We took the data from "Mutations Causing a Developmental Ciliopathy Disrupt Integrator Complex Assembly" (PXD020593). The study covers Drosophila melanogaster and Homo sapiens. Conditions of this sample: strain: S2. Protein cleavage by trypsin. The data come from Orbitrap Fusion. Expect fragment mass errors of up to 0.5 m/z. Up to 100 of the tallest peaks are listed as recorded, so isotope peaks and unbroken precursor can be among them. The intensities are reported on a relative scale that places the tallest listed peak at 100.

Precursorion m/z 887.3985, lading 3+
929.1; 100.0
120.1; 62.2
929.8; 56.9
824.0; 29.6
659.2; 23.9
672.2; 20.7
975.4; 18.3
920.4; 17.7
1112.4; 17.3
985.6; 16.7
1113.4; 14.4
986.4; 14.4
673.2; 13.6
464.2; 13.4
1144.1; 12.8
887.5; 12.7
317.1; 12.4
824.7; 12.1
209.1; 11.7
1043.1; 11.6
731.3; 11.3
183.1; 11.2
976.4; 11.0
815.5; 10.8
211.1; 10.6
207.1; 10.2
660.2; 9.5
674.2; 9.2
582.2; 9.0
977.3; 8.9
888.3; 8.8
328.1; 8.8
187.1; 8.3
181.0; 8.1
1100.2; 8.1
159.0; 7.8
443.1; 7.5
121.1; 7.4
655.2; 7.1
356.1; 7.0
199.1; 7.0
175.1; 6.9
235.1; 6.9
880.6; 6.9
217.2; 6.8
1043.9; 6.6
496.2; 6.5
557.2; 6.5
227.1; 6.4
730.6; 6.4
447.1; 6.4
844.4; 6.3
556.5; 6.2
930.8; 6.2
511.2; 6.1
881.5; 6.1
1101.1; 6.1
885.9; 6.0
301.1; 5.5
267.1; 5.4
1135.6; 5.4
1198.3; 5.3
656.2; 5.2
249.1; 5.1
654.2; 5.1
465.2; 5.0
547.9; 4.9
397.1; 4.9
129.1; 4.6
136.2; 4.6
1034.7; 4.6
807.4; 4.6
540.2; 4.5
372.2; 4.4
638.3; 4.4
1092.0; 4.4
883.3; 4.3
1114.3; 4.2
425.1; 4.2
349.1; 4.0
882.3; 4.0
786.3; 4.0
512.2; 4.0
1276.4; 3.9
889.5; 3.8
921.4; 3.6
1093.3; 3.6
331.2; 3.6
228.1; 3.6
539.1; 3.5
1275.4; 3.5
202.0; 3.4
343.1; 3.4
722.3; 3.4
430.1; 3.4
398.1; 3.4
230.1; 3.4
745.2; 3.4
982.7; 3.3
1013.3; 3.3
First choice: EPFSNDLPIWNAYHSNDYGYTR isolated at M+1
Assignment confidence: 85%
Stretches of unproven order: E1-P2, F3-S4, N11-A12, S15-D17, G19-T21
Labelled peaks: 929.1 = y_15++ | 120.1 = imm(F) | 824.0 = y_13++ | 659.2 = y_5+ | 672.2 = b_6-H2O+ | 975.4 = y_8+ | 1112.4 = y_9+ | 985.6 = y_16++ | 1113.4 = y_9+ isotope | 209.1 = b_2-H2O+ | 1043.1 = y_17++ | 731.3 = y_12++ | 976.4 = y_8+ isotope | 660.2 = y_5+ isotope | 1100.2 = y_18++ | 159.0 = imm(W) | 443.1 = b_4-H2O+ | 356.1 = b_3-H2O+ | 199.1 = a_2+ | 175.1 = y_1+ | 880.6 = y_14++ | 496.2 = y_4+ | 227.1 = b_2+ | 883.3 = b_8-NH3+ | 786.3 = b_7-NH3+ | 1275.4 = y_10+ | 1013.3 = b_9+